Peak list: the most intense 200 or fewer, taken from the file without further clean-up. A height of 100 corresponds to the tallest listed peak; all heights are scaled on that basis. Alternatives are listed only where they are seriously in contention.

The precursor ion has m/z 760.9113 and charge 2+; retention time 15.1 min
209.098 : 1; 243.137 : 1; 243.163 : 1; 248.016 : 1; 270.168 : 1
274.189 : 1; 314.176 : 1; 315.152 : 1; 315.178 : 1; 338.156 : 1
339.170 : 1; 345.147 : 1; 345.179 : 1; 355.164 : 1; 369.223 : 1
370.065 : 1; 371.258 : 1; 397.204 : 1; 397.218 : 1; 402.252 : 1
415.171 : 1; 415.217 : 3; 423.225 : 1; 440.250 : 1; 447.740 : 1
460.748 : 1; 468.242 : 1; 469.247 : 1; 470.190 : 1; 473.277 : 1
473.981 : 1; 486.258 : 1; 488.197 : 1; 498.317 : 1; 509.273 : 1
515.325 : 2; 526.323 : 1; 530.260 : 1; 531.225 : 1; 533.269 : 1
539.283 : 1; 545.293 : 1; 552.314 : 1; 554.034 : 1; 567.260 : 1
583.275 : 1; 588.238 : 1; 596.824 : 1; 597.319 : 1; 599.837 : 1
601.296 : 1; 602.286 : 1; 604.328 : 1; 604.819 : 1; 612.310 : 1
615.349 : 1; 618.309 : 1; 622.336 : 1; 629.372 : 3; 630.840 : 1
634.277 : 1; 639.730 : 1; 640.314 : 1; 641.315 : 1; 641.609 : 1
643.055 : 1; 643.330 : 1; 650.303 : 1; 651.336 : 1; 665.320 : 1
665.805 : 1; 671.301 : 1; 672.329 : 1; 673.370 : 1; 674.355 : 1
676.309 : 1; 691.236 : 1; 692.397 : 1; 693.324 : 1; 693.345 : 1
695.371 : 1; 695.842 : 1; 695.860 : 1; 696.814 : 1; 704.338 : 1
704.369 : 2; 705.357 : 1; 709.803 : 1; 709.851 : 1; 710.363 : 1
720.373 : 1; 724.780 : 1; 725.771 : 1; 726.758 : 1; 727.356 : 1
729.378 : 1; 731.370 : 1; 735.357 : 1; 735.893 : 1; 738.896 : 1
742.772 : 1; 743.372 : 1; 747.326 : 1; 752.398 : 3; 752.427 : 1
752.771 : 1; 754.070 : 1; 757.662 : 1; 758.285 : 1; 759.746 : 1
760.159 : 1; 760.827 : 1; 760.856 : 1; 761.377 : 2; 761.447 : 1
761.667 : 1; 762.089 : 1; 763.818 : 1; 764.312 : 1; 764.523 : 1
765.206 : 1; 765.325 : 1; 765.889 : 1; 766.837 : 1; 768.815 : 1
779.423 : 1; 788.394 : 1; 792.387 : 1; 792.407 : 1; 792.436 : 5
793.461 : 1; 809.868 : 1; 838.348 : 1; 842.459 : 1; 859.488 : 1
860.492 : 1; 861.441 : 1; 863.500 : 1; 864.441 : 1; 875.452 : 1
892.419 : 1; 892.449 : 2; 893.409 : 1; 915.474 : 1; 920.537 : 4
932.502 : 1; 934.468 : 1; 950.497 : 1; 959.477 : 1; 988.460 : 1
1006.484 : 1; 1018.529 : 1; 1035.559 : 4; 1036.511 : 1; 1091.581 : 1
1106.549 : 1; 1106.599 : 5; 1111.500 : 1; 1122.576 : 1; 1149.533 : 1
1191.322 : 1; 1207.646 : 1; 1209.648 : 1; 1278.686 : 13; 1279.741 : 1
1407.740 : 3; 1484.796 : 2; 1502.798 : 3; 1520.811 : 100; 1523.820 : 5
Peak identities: y2 274.189, y3 402.252, y4 515.325, y5 629.372, y6 792.436, y7 920.537, y8 1035.559, y9 1106.599, y10 1207.646, y10²⁺ 604.328, y11 1278.686, y12 1407.740, y12²⁺ 704.369, b2 243.137, b3 314.176, b4 415.217, b5 486.258, b6 601.296, b7 729.378, b8 892.449, b9 1006.484, y8-NH3 1018.529, y8-H2O²⁺ 509.273, y9-NH3²⁺ 545.293, y11-H2O²⁺ 630.840, y12-H2O²⁺ 695.371, y12-NH3²⁺ 695.860, b4-H2O 397.204, b5-H2O 468.242, b6-H2O 583.275, b9-H2O 988.460, precursor-NH3²⁺ 752.398, precursor 1520.811, b5-H2O M+1 469.247
Peptide: LEATADKYNLQVR
Posterior probability: 0.99
Formula: C66H109N19O22; Precursor error: +5.6 ppm; Matched intensity: 76%; Cleavages seen: 11 of 12; Order not fixed by the main ion series: V12-R13

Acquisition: Enzyme used for proteolysis: trypsin. These spectra were measured on timsTOF Pro.